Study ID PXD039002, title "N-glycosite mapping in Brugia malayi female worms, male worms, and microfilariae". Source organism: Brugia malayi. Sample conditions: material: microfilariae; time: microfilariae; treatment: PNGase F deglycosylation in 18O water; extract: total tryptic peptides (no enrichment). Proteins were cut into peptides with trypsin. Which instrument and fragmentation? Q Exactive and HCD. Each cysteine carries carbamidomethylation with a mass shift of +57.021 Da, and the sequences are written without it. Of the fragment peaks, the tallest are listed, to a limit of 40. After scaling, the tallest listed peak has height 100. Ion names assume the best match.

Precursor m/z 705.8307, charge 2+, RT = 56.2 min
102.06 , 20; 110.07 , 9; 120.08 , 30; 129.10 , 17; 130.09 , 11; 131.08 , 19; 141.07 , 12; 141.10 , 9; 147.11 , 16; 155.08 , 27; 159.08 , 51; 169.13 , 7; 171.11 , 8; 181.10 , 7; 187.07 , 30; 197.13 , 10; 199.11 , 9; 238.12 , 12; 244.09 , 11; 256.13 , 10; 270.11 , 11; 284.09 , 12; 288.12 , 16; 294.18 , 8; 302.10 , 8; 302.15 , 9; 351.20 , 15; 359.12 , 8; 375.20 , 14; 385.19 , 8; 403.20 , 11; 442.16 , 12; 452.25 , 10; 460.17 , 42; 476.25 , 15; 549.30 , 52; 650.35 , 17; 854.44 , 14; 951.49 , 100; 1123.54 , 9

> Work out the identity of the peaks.
immonium E = 102.06, immonium F = 120.08, y1-H2O = 129.10, y1-NH3 = 130.09, a2 = 131.08, b2-H2O = 141.07, y1 = 147.11, internal-PG = 155.08, b2 = 159.08, internal-TP-CO = 171.11, internal-TP-H2O = 181.10, internal-GE = 187.07, internal-TP = 199.11, internal-PTG-H2O = 238.12, internal-GEG = 244.09, internal-PTG = 256.13, b3-H2O = 270.11, internal-EGD-H2O = 284.09, b3 = 288.12, y2 = 294.18, internal-EGD = 302.10, internal-PGF = 302.15, y3 = 351.20, internal-GEGD = 359.12, internal-PGFT = 403.20, b5-H2O = 442.16, y4 = 452.25, b5 = 460.17, y9^2 = 476.25, y5 = 549.30, y6 = 650.35, y8 = 854.44, y9 = 951.49, y11 = 1123.54

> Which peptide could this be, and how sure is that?
- TGEGDPGFTPTGFK: secure